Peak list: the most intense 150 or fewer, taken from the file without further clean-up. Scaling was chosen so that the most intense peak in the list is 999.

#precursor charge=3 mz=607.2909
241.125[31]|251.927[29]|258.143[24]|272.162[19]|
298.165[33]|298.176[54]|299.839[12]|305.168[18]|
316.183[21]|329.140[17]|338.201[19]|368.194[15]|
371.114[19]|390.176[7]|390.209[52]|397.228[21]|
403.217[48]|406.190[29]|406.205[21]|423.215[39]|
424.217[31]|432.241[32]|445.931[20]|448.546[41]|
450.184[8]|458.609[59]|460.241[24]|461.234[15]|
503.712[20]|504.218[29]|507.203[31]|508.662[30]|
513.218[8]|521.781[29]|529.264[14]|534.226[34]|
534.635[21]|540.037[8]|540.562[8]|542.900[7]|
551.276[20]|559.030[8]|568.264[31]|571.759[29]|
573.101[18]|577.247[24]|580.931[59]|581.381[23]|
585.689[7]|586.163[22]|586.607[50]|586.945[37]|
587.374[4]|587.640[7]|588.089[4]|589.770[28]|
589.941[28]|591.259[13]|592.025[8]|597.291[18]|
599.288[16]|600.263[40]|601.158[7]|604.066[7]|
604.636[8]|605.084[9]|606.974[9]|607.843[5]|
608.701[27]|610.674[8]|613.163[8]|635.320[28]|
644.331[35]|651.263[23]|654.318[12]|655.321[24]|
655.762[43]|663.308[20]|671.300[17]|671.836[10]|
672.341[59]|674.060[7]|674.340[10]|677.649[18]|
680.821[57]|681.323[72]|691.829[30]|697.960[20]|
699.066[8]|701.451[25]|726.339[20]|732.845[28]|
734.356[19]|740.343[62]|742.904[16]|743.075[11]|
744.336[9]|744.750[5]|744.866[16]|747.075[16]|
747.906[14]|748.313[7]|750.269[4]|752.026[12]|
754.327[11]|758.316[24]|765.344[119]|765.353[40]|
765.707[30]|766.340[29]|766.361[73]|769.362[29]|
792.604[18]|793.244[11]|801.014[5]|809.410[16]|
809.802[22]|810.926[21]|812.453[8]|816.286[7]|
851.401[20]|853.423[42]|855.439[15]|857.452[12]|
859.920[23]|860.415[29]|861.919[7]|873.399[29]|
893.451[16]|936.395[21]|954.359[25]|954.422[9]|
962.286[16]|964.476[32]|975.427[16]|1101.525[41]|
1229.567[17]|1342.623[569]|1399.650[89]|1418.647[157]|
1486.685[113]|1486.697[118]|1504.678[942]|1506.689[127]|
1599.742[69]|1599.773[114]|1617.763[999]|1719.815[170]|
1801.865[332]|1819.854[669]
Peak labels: 390.209: y4, 765.353: y7 +PYD, 893.451: y8 +K, 964.476: y9 +A, 1101.525: y10 +H, 551.276: y10 2+, 680.821: y12 2+ +W[Oxidation]G, 1504.678: y14 +SG, 1617.763: y15 +I, 859.920: y16 2+ +T, 316.183: b3 +TTI, 403.217: b4 +S, 460.241: b5 +G, 651.263: y6-NH3, 748.313: y7-NH3, 1342.623: y12-H2O, 1399.650: y13-H2O, 1486.685: y14-H2O, 744.336: y14-NH3 2+, 1599.773: y15-H2O, 851.401: y16-NH3 2+, 298.176: b3-H2O, 432.241: a5, 258.143: internal-ISG, 681.323: y12 2+ isotope, 860.415: y16 2+ isotope
Peptide matches:
1. TTISGW[Oxidation]GHAKPYDAGSR [more likely than not, 75%]
Neutral mass: 1818.851 Da

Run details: Protein digestion was performed with trypsin. Instrument: timsTOF Pro (fragmentation by CID).